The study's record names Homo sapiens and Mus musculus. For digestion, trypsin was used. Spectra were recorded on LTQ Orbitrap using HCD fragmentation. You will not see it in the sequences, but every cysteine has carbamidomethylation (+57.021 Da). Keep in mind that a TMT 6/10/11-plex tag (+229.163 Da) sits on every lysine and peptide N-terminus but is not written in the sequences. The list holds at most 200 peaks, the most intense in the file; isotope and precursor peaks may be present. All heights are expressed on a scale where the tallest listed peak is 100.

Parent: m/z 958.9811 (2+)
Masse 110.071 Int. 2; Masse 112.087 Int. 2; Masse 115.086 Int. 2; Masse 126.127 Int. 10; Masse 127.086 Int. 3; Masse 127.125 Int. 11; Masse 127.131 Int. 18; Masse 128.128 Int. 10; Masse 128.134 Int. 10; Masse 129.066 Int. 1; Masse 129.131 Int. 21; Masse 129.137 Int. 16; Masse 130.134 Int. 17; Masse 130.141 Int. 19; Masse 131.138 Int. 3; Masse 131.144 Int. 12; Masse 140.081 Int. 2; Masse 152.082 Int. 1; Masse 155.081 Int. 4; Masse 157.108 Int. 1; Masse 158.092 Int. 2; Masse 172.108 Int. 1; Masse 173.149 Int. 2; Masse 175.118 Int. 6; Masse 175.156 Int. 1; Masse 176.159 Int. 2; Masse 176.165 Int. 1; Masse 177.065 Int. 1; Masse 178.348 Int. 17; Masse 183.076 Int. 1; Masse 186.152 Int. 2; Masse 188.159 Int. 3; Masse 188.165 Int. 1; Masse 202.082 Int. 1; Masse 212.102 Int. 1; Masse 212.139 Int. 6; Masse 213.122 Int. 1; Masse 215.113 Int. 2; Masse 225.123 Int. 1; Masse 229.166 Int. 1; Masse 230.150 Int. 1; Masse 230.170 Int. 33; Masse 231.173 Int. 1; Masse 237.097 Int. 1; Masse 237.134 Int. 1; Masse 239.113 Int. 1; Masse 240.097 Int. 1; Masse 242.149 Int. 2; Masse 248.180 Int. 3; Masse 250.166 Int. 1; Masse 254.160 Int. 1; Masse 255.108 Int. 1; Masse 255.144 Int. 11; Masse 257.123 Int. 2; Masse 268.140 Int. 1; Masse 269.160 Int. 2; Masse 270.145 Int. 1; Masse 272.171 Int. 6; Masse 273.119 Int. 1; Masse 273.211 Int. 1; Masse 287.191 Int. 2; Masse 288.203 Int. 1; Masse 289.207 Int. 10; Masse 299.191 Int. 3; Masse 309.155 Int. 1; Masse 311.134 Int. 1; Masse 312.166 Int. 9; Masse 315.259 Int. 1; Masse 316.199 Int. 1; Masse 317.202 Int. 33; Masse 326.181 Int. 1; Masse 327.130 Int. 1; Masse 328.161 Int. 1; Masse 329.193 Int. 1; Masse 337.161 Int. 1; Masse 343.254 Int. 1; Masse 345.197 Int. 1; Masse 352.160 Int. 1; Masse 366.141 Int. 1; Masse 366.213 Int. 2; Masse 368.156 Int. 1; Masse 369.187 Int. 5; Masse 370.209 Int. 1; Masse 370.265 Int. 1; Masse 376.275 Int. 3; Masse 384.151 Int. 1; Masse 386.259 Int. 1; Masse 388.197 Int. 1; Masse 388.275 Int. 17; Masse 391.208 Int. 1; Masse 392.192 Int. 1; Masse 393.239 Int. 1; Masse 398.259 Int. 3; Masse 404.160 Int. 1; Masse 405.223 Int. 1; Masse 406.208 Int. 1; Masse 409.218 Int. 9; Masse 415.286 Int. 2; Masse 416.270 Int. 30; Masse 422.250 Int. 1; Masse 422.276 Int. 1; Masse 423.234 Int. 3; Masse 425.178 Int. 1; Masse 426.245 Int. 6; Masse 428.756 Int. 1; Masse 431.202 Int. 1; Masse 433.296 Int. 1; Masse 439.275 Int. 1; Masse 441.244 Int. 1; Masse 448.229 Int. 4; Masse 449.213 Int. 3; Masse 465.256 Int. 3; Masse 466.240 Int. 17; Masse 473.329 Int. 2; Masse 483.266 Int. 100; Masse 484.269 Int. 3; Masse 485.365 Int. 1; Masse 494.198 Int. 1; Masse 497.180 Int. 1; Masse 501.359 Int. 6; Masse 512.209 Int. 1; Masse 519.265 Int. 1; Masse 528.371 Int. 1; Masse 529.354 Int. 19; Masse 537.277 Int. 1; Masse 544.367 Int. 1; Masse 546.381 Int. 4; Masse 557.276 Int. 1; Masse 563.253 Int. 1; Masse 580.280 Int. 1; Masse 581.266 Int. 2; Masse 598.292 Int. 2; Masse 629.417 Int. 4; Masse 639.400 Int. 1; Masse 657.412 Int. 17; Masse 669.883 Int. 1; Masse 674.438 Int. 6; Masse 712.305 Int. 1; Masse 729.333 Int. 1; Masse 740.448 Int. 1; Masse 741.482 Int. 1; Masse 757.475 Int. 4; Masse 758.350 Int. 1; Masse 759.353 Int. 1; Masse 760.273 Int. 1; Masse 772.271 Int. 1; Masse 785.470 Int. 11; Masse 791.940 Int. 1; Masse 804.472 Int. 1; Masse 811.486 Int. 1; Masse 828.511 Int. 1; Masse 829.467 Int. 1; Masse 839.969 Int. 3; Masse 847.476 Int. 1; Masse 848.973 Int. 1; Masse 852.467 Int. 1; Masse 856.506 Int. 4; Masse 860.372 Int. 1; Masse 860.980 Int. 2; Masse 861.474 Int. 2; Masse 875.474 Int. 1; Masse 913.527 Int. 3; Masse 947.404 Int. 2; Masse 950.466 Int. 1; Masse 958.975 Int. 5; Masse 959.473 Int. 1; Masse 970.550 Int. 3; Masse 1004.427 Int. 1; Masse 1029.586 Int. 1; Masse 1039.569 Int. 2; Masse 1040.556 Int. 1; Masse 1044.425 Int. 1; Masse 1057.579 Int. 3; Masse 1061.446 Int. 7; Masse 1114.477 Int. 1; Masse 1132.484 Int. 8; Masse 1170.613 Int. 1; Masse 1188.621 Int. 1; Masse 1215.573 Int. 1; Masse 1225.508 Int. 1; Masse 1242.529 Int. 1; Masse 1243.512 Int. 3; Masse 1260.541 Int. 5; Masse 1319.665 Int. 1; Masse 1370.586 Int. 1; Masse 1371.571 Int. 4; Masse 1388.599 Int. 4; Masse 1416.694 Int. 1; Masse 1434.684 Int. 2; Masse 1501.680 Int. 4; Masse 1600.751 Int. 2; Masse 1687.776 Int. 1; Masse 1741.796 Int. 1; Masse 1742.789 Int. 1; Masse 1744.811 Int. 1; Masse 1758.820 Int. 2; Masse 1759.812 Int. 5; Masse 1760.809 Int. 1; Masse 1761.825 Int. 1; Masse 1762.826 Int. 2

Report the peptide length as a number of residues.
17 residues long.

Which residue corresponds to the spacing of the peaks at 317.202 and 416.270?
The gap amounts to 99.068; the matching residue is valine (V) at residue mass 99.068.

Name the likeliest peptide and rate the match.
SVLQQAGGSMMDGPGPR
Confidence: near certain

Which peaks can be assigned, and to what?
112.087: imm. R-NH3 | 126.127: tag reporter | 127.086: int. GP-CO | 127.125: tag reporter | 127.131: tag reporter | 128.128: tag reporter | 128.134: tag reporter | 129.066: int. AG | 129.131: tag reporter | 129.137: tag reporter | 130.134: tag reporter | 130.141: tag reporter | 131.138: tag reporter | 131.144: tag reporter | 155.081: int. GP | 157.108: y1-H2O+ | 158.092: y1-NH3+ | 175.118: y1+ | 202.082: int. GGS | 212.102: int. GPG | 230.170: intact tag | 231.173: intact tag isotope | 242.149: int. LQ | 254.160: y2-H2O+ | 255.144: y2-NH3+ | 257.123: int. QQ | 272.171: y2+ | 273.119: int. AGGS | 289.207: a1+ | 309.155: int. GPGP | 312.166: y3-NH3+ | 317.202: b1+ | 327.130: int. DGPG | 328.161: int. QQA | 329.193: y3+ | 370.209: int. LQQ | 388.275: a2+ | 398.259: b2-H2O+ | 409.218: y4-NH3+ | 416.270: b2+ | 426.245: y4+ | 441.244: int. LQQA | 466.240: y5-NH3+ | 483.266: y5+ | 484.269: y5+ isotope | 501.359: a3+ | 529.354: b3+ | 580.280: y6-H2O+ | 581.266: y6-NH3+ | 598.292: y6+ | 629.417: a4+ | 639.400: b4-H2O+ | 657.412: b4+ | 712.305: y7-NH3+ | 729.333: y7+ | 757.475: a5+ | 785.470: b5+ | 828.511: a6+ | 856.506: b6+ | 860.372: y8+ | 913.527: b7+ | 947.404: y9+ | 950.466: precursor-NH3++ | 958.975: precursor++ | 959.473: precursor++ isotope | 970.550: b8+ | 1004.427: y10+ | 1029.586: a9+ | 1039.569: b9-H2O+ | 1040.556: b9-NH3+ | 1044.425: y11-NH3+ | 1057.579: b9+ | 1061.446: y11+ | 1114.477: y12-H2O+ | 1132.484: y12+ | 1170.613: b10-H2O+ | 1188.621: b10+ | 1242.529: y13-H2O+ | 1243.512: y13-NH3+ | 1260.541: y13+ | 1319.665: b11+ | 1370.586: y14-H2O+ | 1371.571: y14-NH3+ | 1388.599: y14+ | 1434.684: b12+ | 1501.680: y15+ | 1600.751: y16+

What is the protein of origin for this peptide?
Serine/arginine repetitive matrix protein 2 (SRRM2, Q9UQ35, Homo sapiens), residues 2147 to 2163.

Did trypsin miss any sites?
Zero.